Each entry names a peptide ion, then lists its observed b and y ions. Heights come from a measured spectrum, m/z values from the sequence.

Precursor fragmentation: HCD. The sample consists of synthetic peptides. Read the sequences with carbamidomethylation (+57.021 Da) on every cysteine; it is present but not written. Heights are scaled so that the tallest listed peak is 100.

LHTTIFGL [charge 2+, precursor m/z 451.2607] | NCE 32
132.102	97	y1
189.123	100	y2
251.150	33	b2
352.198	12	b3
453.246	24	b4
566.330	22	b5
713.398	12	b6
770.420	11	b7

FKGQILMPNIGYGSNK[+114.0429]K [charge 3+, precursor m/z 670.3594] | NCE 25
147.113	4	y1
276.171	5	b2
344.213	2	b6++
389.251	5	y2
405.709	11	y6++
409.733	2	b7++
434.220	7	y7++
458.260	2	b8++
461.251	3	b4
490.762	5	y8++
503.294	4	y3
515.281	13	b9++
571.823	8	b10++
574.335	11	b5
590.326	10	y4
596.309	59	y10++
600.334	10	b11++
647.347	59	y5
661.830	17	y11++
687.419	19	b6
774.914	3	y13++
810.410	36	y6
818.459	55	b7
867.432	100	y7
931.983	3	b16++
980.516	9	y8
1029.555	39	b9
1094.559	6	y9
1142.639	7	b10
1191.612	12	y10
1199.661	9	b11

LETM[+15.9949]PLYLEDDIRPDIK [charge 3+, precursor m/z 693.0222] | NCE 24
147.113	3	y1
243.134	23	b2
260.197	29	y2
344.182	6	b3
371.235	5	y6++
428.748	1	y7++
472.277	2	y4
486.261	1	y8++
491.217	9	b4
607.325	5	y10++
628.378	1	y5
688.856	9	y11++
701.354	2	b6
741.462	2	y6
745.398	3	y12++
793.925	100	y13++
856.489	2	y7
864.417	1	b7
867.443	11	y14++
909.435	7	b15++
917.966	35	y15++
971.516	2	y8
982.488	6	y16++
1100.558	2	y9
1213.642	2	y10
1376.706	2	y11
1586.842	1	y13